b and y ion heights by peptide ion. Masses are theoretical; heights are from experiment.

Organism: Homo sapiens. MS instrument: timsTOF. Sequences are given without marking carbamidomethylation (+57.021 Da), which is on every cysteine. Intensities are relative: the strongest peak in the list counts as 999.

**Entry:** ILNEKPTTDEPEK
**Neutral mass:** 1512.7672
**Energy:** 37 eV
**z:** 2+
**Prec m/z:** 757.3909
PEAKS
1173.563 <495> <y10>
1141.573 <451> <b10>
1044.521 <239> <y9>
1012.531 <274> <b9>
916.426 <999> <y8>
897.504 <424> <b8>
819.373 <796> <y7>
718.325 <725> <y6>
695.409 <592> <b6>
617.278 <300> <y5>
502.251 <557> <y4>
470.261 <628> <b4>
373.208 <548> <y3>
341.218 <796> <b3>
//

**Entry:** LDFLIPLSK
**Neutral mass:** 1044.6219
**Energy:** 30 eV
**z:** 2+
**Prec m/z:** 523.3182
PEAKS
932.545 <730> <y8>
817.518 <560> <y7>
670.450 <484> <y6>
602.355 <254> <b5>
557.366 <394> <y5>
489.271 <288> <b4>
444.282 <999> <y4>
376.187 <643> <b3>
347.229 <519> <y3>
229.118 <496> <b2>
//

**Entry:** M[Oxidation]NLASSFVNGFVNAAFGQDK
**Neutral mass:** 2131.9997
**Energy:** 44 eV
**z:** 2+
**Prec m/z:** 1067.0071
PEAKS
1600.775 <401> <y15>
1468.689 <126> <b14>
1366.675 <231> <y13>
1267.607 <153> <y12>
1184.541 <170> <b11>
1153.564 <366> <y11>
1096.542 <484> <y10>
1037.472 <436> <b10>
980.451 <118> <b9>
949.474 <188> <y9>
866.408 <266> <b8>
850.405 <170> <y8>
767.339 <135> <b7>
736.362 <244> <y7>
665.325 <384> <y6>
620.271 <763> <b6>
594.288 <266> <y5>
533.239 <510> <b5>
447.220 <611> <y4>
446.207 <148> <b4>
375.170 <999> <b3>
262.140 <292> <y2>
262.086 <227> <b2>
//

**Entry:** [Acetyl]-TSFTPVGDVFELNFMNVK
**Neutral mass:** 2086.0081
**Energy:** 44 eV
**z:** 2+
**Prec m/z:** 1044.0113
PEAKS
1608.809 <749> <y14>
1412.688 <446> <y12>
1355.666 <865> <y11>
1222.563 <446> <b11>
1141.571 <303> <y9>
994.503 <553> <y8>
946.452 <633> <b9>
865.460 <446> <y7>
847.383 <544> <b8>
752.376 <874> <y6>
732.356 <580> <b7>
675.335 <919> <b6>
638.333 <580> <y5>
491.265 <410> <y4>
479.214 <972> <b4>
378.166 <999> <b3>
360.224 <616> <y3>
//